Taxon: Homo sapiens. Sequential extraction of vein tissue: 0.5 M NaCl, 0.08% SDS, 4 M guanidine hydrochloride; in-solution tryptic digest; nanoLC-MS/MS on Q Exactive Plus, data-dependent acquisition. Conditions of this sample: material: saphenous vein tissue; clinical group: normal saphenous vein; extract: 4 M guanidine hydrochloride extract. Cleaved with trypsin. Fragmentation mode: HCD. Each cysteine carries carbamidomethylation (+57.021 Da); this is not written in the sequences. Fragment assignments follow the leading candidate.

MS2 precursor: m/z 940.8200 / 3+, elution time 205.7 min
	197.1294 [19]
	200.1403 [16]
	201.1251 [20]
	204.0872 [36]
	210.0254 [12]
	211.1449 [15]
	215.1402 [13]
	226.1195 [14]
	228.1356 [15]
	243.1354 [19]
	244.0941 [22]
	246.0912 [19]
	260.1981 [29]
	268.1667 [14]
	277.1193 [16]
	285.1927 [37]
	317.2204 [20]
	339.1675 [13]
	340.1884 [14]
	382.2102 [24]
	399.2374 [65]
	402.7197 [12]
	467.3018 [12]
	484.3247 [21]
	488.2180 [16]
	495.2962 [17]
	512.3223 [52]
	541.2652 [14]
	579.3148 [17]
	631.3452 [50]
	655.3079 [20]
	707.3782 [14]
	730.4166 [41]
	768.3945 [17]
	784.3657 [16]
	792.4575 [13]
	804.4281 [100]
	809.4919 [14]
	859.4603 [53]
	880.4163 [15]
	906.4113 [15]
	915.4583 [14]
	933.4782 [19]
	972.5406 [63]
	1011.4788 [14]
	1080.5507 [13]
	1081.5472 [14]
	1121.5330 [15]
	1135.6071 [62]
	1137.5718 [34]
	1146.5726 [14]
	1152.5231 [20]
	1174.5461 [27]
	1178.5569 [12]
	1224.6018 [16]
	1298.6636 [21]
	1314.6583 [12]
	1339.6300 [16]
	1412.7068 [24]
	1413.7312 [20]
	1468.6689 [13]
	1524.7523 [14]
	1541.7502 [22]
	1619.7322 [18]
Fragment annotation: 631.3452 = y_5 | 730.4166 = y_6 +V | 859.4603 = y_7 +E | 972.5406 = y_8 +L | 1135.6071 = y_9 +Y | 1298.6636 = y_10 +Y | 1412.7068 = y_11 +N | 1541.7502 = y_12 +E | 285.1927 = b_2 +[+43.0058]-LK | 399.2374 = b_3 +N | 512.3223 = b_4 +I | 809.4919 = b_7 +PTV | 1524.7523 = y_12-NH3 | 1146.5726 = y_19-NH3++ | 268.1667 = b_2-NH3 | 382.2102 = b_3-NH3 | 495.2962 = b_4-NH3 | 792.4575 = b_7-NH3 | 484.3247 = a_4 | 541.2652 = internal-PTVNE | 655.3079 = internal-PTVNEN
Likeliest peptide: [+43.0058]-LKNIPTVNENLENYYLEVNQLEK, probability 95%
Formula: C125H198N32O42
Precursor mass error: +1.4 ppm
Backbone bonds with an ion: 12 of 22
Species: Homo sapiens
Residues the ladder does not order: L1-K2, P5-V7, N8-L11, N19-K23